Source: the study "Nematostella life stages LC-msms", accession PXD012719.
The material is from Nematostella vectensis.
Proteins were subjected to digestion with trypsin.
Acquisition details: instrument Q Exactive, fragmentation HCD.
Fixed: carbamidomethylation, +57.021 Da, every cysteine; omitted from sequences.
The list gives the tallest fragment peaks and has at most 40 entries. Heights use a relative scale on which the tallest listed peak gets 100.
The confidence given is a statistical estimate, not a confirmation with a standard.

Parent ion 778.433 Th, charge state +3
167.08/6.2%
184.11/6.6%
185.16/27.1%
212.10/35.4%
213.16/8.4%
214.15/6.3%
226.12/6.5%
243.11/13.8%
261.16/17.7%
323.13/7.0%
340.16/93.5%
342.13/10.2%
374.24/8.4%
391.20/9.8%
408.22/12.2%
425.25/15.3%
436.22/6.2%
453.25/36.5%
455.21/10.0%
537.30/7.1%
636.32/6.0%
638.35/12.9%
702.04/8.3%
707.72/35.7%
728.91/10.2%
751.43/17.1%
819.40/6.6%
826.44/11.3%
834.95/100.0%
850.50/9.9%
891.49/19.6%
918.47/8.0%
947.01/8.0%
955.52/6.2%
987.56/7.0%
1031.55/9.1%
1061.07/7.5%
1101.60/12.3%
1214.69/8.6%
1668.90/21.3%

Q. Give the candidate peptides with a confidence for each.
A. LVPNQIPDEIINHVITYLNK
Match confidence: almost certain
Close rivals: nothing close

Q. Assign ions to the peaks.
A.
261.16 → y2
374.24 → y3
537.30 → y4
638.35 → y5
751.43 → y6
850.50 → y7
987.56 → y8
1101.60 → y9
1214.69 → y10
728.91 → y12++
1668.90 → y14
834.95 → y14++
891.49 → y15++
955.52 → y16++
1061.07 → y18++
707.72 → y18+++
213.16 → b2
826.44 → y14-NH3++
947.01 → y16-NH3++
185.16 → a2
184.11 → internal-PN-CO
212.10 → internal-PN
243.11 → internal-NQ
340.16 → internal-PNQ
342.13 → internal-PDE
391.20 → internal-YLN
453.25 → internal-PNQI
455.21 → internal-IPDE